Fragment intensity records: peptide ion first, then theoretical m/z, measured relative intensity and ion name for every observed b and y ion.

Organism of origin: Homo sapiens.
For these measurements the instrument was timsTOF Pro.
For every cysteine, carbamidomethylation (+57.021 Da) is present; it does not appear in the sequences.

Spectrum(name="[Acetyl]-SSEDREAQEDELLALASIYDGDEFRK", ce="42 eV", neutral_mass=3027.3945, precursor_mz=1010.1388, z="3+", mz_values=[579.325, 615.293, 716.297, 772.839, 808.358, 866.400, 1029.464, 1142.548, 1189.460, 1300.617, 1318.503, 1431.587], intensity_values=[0.643, 0.693, 0.445, 0.810, 1.000, 0.453, 0.715, 0.365, 0.745, 0.263, 0.460, 0.153], ann=["y4", "y10^2+", "b12^2+", "b13^2+", "b14^2+", "y7", "y8", "y9", "b10", "y11", "b11", "b12"])

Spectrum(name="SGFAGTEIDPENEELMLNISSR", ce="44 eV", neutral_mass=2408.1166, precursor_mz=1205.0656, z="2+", mz_values=[262.151, 349.183, 462.267, 521.235, 576.310, 650.278, 689.394, 763.362, 820.435, 878.389, 933.519, 1191.604, 1218.527, 1646.769], intensity_values=[0.610, 0.721, 0.404, 0.875, 0.824, 1.000, 0.419, 0.721, 0.397, 0.831, 0.625, 0.537, 0.184, 0.448], ann=["y2", "y3", "y4", "b6", "y5", "b7", "y6", "b8", "y7", "b9", "y8", "y10", "b12", "y14"])

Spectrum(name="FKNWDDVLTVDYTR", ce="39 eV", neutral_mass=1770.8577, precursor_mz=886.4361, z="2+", mz_values=[276.167, 276.171, 439.230, 554.257, 576.293, 653.325, 691.320, 754.373, 867.457, 966.525, 1018.499, 1081.552], intensity_values=[0.746, 0.492, 0.770, 0.651, 0.421, 0.484, 0.206, 1.000, 0.365, 0.389, 0.159, 0.587], ann=["y2", "b2", "y3", "y4", "b4", "y5", "b5", "y6", "y7", "y8", "b8", "y9"])